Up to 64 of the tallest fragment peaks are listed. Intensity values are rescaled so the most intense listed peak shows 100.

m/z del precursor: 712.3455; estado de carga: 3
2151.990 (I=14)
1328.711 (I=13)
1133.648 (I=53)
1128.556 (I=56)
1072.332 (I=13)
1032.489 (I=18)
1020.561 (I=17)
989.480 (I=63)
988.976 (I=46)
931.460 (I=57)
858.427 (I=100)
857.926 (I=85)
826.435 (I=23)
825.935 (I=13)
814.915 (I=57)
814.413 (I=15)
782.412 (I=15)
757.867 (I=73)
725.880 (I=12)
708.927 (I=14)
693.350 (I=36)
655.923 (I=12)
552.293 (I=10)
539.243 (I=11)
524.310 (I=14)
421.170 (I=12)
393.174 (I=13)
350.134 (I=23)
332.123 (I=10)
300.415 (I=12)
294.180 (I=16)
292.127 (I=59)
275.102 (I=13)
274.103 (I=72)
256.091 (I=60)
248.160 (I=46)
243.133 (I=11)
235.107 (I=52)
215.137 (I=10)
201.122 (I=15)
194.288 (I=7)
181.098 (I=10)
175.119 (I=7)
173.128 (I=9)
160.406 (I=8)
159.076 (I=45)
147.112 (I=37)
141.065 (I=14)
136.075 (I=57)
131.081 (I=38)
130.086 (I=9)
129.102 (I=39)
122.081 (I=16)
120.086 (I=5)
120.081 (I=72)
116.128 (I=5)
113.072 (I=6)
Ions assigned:
- imm F, 120.081
- y1-H2O, 129.102
- y1-NH3, 130.086
- a2, 131.081
- imm Y, 136.075
- b2-H2O, 141.065
- y1, 147.112
- b2, 159.076
- internal SL-CO, 173.128
- internal SL, 201.122
- internal IT, 215.137
- internal FS, 235.107
- internal LE, 243.133
- y2, 248.160
- b3-H2O, 256.091
- b3, 274.103
- internal SDF-H2O, 332.123
- internal SDF, 350.134
- a4, 393.174
- b4, 421.170
- y4, 524.310
- y12 2+, 693.350
- y13 2+, 757.867
- y14-CH4SO 2+, 782.412
- y14 2+, 814.413
- y15-CH4SO 2+, 825.935
- y15-CH4SO 2+ M+1, 826.435
- y15 2+, 857.926
- y15 2+ M+1, 858.427
- y16 2+, 931.460
- y17 2+, 988.976
- y17 2+ M+1, 989.480
- y18 2+, 1032.489
- y9, 1128.556
Peptide call: ASDFSLEASVAEM[Oxidation]KEYITK
Estimated confidence: 0.99
Other possibilities: nothing close
Modified residues: oxidation on M13
Calculated monoisotopic mass: 2134.0140 Da
Precursor error: +0.3 ppm
Share of listed intensity explained: 76%

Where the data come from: Source organism: Homo sapiens. Protease: trypsin. How were the ions fragmented? By HCD.